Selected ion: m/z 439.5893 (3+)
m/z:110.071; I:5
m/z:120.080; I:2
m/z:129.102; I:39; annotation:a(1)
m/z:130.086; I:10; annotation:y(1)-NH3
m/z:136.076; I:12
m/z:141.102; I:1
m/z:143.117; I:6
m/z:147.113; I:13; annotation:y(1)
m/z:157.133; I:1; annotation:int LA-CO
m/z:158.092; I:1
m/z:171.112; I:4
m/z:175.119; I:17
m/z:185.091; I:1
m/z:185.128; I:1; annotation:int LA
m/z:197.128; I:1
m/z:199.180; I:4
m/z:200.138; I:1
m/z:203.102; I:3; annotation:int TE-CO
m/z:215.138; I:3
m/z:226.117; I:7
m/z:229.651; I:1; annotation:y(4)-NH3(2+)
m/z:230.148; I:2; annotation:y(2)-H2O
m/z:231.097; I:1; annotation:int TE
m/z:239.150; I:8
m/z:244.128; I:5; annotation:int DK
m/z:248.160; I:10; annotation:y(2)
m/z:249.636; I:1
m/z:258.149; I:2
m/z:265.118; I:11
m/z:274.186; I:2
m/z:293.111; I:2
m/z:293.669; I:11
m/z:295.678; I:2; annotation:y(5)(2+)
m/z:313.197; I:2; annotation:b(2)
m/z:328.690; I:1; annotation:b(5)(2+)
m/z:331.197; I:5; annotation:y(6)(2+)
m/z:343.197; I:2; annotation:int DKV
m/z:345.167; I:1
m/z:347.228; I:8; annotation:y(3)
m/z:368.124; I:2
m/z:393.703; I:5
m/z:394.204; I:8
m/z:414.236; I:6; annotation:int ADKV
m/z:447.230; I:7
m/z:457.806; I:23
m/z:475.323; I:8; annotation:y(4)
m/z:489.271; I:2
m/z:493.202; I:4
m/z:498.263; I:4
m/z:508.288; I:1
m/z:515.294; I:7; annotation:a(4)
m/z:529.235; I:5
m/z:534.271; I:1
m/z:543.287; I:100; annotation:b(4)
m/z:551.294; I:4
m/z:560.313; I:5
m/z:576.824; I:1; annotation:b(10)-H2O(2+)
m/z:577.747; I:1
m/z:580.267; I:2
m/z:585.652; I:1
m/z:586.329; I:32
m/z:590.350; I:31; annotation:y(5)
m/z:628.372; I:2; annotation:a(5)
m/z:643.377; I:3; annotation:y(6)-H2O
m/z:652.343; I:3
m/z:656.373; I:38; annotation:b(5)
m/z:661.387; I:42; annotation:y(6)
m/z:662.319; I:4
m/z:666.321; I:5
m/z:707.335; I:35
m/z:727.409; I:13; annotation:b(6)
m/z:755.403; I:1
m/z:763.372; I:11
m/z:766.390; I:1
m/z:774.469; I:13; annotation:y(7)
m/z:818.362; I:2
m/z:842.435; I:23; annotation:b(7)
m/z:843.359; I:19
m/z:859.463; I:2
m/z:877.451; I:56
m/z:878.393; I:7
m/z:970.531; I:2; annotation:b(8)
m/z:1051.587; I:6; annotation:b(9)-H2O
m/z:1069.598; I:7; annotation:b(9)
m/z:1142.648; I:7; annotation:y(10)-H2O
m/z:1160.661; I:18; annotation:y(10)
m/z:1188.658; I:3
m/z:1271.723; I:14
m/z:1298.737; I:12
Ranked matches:
* [+57.0215]-VRTELADKVTK - leaning, 65%
* VRTE[+57.0215]LADKVTK - doubtful, 20%
These differ only in where the modification sits.
From protein: Myosin-9 (MYH9, P35579) | Protein's organism: Homo sapiens | Observed mass: 1315.746 Da

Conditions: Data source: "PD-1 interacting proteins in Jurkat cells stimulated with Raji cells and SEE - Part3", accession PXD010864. This one is from Homo sapiens. Sample conditions: strain: Jurkat T cells with Raji B cells; material: cell lysate; extract: Strep-Tactin affinity purification of PD-1 complexes. For digestion, trypsin was used. Mass spectrometer: Orbitrap Fusion Lumos. Note that fragments of known charge are reported as if singly charged.